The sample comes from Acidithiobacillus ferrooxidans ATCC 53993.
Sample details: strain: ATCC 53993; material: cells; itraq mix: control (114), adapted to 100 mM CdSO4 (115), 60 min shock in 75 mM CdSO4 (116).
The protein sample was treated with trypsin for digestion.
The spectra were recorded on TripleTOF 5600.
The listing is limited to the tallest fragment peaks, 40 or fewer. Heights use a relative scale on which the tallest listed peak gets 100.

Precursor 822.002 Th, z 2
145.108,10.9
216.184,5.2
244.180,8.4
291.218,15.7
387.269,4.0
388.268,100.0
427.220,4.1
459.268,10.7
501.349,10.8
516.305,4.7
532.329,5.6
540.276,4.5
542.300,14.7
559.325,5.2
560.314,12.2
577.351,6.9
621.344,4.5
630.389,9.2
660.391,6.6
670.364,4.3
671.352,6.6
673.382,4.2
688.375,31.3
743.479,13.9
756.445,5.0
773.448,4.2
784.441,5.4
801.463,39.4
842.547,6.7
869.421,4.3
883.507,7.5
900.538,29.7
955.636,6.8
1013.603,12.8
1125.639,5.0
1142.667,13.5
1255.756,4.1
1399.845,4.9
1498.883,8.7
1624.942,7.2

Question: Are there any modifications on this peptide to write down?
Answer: Yes, specifically an iTRAQ 4-plex tag on the N-terminus and an iTRAQ 4-plex tag on K12.

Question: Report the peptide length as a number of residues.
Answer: Its length is 12 residues.

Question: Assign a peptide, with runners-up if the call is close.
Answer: (+144.10)-VTNTQLVIEIPK(+144.10) (near certain, 99%)

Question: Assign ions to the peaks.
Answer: whole tag at 145.108, a1 at 216.184, b1 at 244.180, y1 at 291.218, y2 at 388.268, b3 at 459.268, y3 at 501.349, b4-H2O at 542.300, b4 at 560.314, y4 at 630.389, b5-H2O at 670.364, b5-NH3 at 671.352, b5 at 688.375, y5 at 743.479, b6-NH3 at 784.441, b6 at 801.463, y6 at 842.547, b7-NH3 at 883.507, b7 at 900.538, y7 at 955.636, b8 at 1013.603, b9-NH3 at 1125.639, b9 at 1142.667, b10 at 1255.756, y11 at 1399.845

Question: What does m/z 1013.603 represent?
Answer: m/z 1013.603 is identified as b8, representing the first 8 residues (VTNTQLVI), charge 1+.

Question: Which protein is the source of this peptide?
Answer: 2Fe-2S ferredoxin (fdx, A0A1S6GPJ6), residues 91 to 102.

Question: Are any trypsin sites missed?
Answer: There are none.